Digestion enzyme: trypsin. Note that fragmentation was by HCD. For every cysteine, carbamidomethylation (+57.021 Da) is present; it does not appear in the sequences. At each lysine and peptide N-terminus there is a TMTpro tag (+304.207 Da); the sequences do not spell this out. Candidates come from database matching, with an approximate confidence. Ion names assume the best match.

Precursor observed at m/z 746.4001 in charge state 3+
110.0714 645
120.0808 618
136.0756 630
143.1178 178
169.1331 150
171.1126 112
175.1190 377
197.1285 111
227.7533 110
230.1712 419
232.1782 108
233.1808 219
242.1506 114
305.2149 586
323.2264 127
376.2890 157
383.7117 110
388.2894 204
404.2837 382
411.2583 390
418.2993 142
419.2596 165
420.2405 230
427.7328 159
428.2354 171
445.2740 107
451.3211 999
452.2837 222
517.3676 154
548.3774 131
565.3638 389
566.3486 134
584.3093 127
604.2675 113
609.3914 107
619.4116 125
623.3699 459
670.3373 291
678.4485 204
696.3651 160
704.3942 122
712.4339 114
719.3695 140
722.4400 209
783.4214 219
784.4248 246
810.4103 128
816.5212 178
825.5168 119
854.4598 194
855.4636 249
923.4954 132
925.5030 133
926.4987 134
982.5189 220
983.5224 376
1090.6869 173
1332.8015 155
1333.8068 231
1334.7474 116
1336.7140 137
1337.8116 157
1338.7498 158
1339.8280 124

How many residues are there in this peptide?
It contains 15 residues.

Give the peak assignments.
[(451.3211, "y1"), (566.3486, "y2"), (623.3699, "y3"), (722.4400, "y4"), (420.2405, "b1"), (670.3373, "b3"), (783.4214, "b4"), (854.4598, "b5"), (925.5030, "b6"), (982.5189, "b7"), (242.1506, "internal-AGL"), (136.0756, "imm Y"), (305.2149, "cleaved tag"), (926.4987, "b6 iso1")]

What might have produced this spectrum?
1) DYSIAAGLQYEVGDK, 90%